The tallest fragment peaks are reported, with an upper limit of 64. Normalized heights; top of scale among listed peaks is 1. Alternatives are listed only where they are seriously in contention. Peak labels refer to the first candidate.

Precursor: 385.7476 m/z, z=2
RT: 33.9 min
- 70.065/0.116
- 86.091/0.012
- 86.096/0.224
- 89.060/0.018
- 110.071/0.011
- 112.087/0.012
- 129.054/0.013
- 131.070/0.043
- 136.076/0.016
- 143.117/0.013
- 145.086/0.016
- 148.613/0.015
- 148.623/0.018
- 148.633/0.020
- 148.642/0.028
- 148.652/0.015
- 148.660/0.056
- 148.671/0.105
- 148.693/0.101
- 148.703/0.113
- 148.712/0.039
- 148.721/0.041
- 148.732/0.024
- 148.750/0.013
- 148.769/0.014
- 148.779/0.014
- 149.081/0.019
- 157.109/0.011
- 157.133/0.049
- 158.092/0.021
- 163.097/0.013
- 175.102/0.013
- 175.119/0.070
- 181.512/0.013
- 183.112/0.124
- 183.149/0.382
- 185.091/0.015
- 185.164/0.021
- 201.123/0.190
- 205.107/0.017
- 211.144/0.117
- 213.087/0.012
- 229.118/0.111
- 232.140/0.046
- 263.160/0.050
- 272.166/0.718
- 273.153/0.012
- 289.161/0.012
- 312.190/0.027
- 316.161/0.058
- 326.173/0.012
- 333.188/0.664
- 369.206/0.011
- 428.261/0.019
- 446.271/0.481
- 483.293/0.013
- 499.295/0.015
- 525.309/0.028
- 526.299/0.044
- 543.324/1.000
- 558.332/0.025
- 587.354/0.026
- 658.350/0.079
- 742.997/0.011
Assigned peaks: 175.119 is y1 | 446.271 is y4 | 543.324 is y5 | 272.166 is y5²⁺ | 483.293 is b5 | 157.109 is y1-H2O | 158.092 is y1-NH3 | 428.261 is y4-H2O | 525.309 is y5-H2O | 526.299 is y5-NH3 | 263.160 is y5-H2O²⁺ | 211.144 is b2-NH3 | 185.091 is int PS | 70.065 is Imm-P | 86.096 is Imm-L/I | 112.087 is Imm-R-NH3
Putative peptide: VKPSALR
Reliability: highly likely
Calculated monoisotopic mass: 769.4810 Da; Explained intensity: 52%; From protein: Sciellin (SCEL, O95171); Protein positions: 533-539; Observed mass: 769.481 Da

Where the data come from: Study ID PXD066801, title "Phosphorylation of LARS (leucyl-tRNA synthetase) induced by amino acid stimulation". Organism(s): Homo sapiens. Sample conditions: strain: HEK293T; material: cells; genotype: overexpression of FLAG-tagged LARS; extract: anti-FLAG affinity purification, in-gel digest of LARS band. Digestion protease: trypsin. Tandem mass spectra were obtained on Orbitrap Eclipse.